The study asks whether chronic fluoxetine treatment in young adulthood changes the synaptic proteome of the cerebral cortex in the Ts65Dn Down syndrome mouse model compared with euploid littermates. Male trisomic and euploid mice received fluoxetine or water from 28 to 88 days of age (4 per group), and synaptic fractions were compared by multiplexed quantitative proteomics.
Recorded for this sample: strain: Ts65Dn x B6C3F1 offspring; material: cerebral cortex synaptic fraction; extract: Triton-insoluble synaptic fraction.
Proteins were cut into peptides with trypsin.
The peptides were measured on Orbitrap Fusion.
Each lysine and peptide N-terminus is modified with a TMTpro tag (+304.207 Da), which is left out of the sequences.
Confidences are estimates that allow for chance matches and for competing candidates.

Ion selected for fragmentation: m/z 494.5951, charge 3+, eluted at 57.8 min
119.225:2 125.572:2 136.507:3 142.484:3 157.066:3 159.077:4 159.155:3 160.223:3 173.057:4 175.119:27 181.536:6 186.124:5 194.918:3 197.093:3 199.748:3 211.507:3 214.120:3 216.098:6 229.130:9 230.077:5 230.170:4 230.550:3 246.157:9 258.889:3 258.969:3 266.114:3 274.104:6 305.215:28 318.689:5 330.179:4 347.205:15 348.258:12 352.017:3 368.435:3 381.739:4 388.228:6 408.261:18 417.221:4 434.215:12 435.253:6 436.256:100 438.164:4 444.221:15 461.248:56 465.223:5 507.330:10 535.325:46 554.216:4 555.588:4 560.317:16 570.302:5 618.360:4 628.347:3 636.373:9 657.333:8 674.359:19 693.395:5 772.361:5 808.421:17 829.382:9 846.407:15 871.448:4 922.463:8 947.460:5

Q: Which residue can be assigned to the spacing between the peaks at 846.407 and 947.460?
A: A gap of 101.053 fits threonine (T), residue mass 101.048.

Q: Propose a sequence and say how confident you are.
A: MVTGDNVNTAR (0.99)

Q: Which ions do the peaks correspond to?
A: 175.119 y_1 | 246.157 y_2 | 347.205 y_3 | 461.248 y_4 | 560.317 y_5 | 674.359 y_6 | 846.407 y_8 | 947.460 y_9 | 436.256 b_1 | 535.325 b_2 | 636.373 b_3 | 693.395 b_4 | 808.421 b_5 | 922.463 b_6 | 229.130 y_2-NH3 | 330.179 y_3-NH3 | 444.221 y_4-NH3 | 657.333 y_6-NH3 | 772.361 y_7-NH3 | 829.382 y_8-NH3 | 465.223 y_9-H2O++ | 618.360 b_3-H2O | 408.261 a_1 | 507.330 a_2 | 159.077 internal TG | 173.057 internal GD | 186.124 internal NV-CO | 214.120 internal NV | 216.098 internal NT | 230.077 internal DN | 274.104 internal TGD | 305.215 cleaved tag

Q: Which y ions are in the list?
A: y1, y2, y3, y4, y5, y6, y8 and y9.

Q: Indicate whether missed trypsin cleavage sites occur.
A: None were missed.

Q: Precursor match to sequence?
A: That is an error of +0.4 ppm, since the calculated m/z is 494.5949.

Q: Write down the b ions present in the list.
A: b1, b2, b3, b4, b5 and b6.